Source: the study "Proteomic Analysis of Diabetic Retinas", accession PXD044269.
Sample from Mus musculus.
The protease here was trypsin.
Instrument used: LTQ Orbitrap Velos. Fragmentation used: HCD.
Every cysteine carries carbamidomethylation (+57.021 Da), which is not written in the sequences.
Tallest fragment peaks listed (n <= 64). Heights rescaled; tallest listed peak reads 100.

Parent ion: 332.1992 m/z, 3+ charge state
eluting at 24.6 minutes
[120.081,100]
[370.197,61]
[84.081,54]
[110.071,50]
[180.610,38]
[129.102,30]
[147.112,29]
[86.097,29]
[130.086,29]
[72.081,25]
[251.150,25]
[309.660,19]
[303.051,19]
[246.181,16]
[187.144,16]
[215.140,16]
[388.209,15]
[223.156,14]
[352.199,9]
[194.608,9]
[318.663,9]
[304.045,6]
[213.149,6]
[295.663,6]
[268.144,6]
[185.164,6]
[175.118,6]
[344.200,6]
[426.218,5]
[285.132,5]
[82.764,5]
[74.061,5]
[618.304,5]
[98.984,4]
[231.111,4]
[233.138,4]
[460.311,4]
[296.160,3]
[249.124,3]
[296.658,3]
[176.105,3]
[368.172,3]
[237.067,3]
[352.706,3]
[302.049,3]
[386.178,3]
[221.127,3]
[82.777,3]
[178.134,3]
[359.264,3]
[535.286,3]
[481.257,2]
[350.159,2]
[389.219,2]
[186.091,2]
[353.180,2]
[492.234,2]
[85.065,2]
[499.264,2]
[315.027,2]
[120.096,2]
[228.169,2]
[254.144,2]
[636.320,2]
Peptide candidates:
* HLHFTLVK, probability 0.99
Mods: none
Calculated monoisotopic mass: 993.5760 Da
Bonds covered: 6 of 7
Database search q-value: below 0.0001
Observed mass: 993.576 Da
Order not fixed by the main ion series: H1-L2
Annotation: 72.081 (imm V), 74.061 (y(1)²⁺), 84.081 (imm K-NH3), 86.097 (imm L/I), 110.071 (imm H), 120.081 (imm F), 129.102 (y(1)-H2O), 130.086 (y(1)-NH3), 147.112 (y(1)), 187.144 (internal TL-CO), 194.608 (b(3)²⁺), 215.140 (internal TL), 221.127 (internal FT-CO), 223.156 (a(2)), 228.169 (y(2)-H2O), 231.111 (internal FT-H2O), 233.138 (b(2)-H2O), 246.181 (y(2)), 249.124 (internal FT), 251.150 (b(2)), 268.144 (b(4)²⁺), 285.132 (internal HF), 309.660 (b(5)-H2O²⁺), 318.663 (b(5)²⁺), 359.264 (y(3)), 370.197 (b(3)-H2O), 388.209 (b(3)), 460.311 (y(4)), 499.264 (internal LHFT), 535.286 (b(4)), 618.304 (b(5)-H2O), 636.320 (b(5))